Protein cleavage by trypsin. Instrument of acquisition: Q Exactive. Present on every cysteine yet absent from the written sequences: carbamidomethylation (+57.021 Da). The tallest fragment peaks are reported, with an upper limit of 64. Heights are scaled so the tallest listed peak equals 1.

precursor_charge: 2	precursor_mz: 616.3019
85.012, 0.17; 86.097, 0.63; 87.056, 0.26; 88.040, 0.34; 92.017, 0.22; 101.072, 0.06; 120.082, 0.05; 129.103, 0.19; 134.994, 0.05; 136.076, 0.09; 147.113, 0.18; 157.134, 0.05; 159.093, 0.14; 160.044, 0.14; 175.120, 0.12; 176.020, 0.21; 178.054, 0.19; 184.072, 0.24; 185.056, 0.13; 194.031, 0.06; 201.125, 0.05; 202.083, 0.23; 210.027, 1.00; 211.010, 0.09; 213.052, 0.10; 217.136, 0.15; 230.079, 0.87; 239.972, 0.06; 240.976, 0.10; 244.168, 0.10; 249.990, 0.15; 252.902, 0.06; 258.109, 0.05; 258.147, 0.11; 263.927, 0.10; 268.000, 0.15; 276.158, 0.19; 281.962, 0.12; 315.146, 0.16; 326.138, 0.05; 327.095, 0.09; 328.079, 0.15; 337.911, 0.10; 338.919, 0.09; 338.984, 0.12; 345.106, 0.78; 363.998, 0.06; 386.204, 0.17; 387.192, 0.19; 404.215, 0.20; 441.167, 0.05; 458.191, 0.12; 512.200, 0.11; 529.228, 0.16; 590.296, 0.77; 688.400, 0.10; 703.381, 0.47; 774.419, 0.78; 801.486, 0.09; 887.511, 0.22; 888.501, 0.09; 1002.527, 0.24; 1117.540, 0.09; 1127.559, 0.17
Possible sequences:
- NDDLAIWQEK [99%]
Share of listed intensity explained: 63%
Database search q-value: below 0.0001
Measured neutral mass: 1230.589 Da
Stretches of unproven order: N1-D2
Assigned peaks:
L/I immonium	86.10
a1	87.06
D immonium	88.04
Q immonium	101.07
y1-H2O	129.10
y1	147.11
W immonium	159.09
a2	202.08
b2-NH3	213.05
b2	230.08
internal QE	258.11
y2-H2O	258.15
y2	276.16
internal WQ	315.15
b3-H2O	327.10
b3-NH3	328.08
b3	345.11
y3-H2O	386.20
y3-NH3	387.19
y3	404.22
b4-NH3	441.17
b4	458.19
b5-NH3	512.20
b5	529.23
y4	590.30
y5	703.38
y6	774.42
y7	887.51
y8	1002.53